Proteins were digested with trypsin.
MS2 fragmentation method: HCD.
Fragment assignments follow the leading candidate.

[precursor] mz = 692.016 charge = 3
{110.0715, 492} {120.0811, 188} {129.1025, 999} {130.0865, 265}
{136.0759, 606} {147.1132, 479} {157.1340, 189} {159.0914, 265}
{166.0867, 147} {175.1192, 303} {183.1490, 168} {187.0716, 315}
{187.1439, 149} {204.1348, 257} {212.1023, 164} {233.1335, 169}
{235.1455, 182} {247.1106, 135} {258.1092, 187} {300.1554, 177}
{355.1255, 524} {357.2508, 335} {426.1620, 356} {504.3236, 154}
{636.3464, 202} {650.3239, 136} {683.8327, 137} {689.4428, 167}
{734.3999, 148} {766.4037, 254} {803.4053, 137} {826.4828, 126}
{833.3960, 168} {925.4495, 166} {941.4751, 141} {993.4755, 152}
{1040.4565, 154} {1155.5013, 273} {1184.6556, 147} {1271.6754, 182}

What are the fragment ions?
| m/z | ion |
|---|---|
| 110.0715 | imm(H) |
| 120.0811 | imm(F) |
| 129.1025 | y1-H2O |
| 130.0865 | y1-NH3 |
| 147.1132 | y1 |
| 187.0716 | b2 |
| 247.1106 | int VM(+15.99) |
| 258.1092 | b3 |
| 355.1255 | b4-H2O |
| 357.2508 | y3 |
| 426.1620 | b5-H2O |
| 504.3236 | y4 |
| 636.3464 | y12 2+ |
| 689.4428 | y6 |
| 734.3999 | y14-CH4SO 2+ |
| 766.4037 | y14 2+ |
| 1184.6556 | y11 |
| 1271.6754 | y12 |

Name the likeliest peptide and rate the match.
#1 EGADAVM(+15.99)LSGETAHGKFPLK	very strong

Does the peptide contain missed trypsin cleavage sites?
1 left uncut: after K16.